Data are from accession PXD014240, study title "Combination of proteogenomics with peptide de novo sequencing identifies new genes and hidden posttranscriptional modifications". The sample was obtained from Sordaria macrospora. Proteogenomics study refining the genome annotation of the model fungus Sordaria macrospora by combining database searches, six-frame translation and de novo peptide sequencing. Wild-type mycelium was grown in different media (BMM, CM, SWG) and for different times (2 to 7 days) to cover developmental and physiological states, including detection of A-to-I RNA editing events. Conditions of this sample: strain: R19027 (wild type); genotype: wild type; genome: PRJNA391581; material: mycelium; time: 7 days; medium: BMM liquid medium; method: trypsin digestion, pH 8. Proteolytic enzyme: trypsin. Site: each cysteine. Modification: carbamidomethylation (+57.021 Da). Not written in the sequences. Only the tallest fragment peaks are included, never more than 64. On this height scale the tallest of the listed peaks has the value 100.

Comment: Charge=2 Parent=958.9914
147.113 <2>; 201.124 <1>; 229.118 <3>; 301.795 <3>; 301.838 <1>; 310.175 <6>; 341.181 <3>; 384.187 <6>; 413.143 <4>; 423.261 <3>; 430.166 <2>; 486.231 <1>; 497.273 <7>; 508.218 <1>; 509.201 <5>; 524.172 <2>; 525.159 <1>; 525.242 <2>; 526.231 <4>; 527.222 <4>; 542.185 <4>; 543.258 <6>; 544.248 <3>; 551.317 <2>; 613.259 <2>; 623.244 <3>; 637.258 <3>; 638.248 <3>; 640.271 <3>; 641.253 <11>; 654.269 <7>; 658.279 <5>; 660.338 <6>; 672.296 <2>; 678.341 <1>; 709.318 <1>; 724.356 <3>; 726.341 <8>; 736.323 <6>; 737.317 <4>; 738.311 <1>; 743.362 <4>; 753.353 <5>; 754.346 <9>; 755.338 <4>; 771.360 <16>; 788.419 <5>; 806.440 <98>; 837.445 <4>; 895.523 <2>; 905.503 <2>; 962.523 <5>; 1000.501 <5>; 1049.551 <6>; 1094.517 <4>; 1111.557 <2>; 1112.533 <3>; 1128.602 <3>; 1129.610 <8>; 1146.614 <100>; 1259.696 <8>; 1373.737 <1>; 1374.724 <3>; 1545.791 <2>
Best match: VEGSGNNLPSGVPGTQLYK (99%)
Modifications: none; Elemental formula: C83H133N23O29; Mass error: +2.2 ppm; Matched intensity: 71%; Bonds covered: 12 of 18; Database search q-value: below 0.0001; Species: Sordaria macrospora; Order taken from the database: V1-E2, G3-N6, P13-T15
Annotation: y1+ = 147.113 | a2+ = 201.124 | b2+ = 229.118 | y2+ = 310.175 | internal-PSGV = 341.181 | internal-PGTQ = 384.187 | y3+ = 423.261 | internal-PGTQL = 497.273 | b6-H2O+ = 526.231 | y4+ = 551.317 | b7-H2O+ = 640.271 | b7-NH3+ = 641.253 | b7+ = 658.279 | internal-PGTQLY = 660.338 | a8+ = 743.362 | b8-H2O+ = 753.353 | b8+ = 771.360 | y7-H2O+ = 788.419 | y7+ = 806.440 | y8+ = 905.503 | y9+ = 962.523 | y10+ = 1049.551 | b12-NH3+ = 1094.517 | y11-H2O+ = 1128.602 | y11+ = 1146.614 | y12+ = 1259.696 | y13+ = 1373.737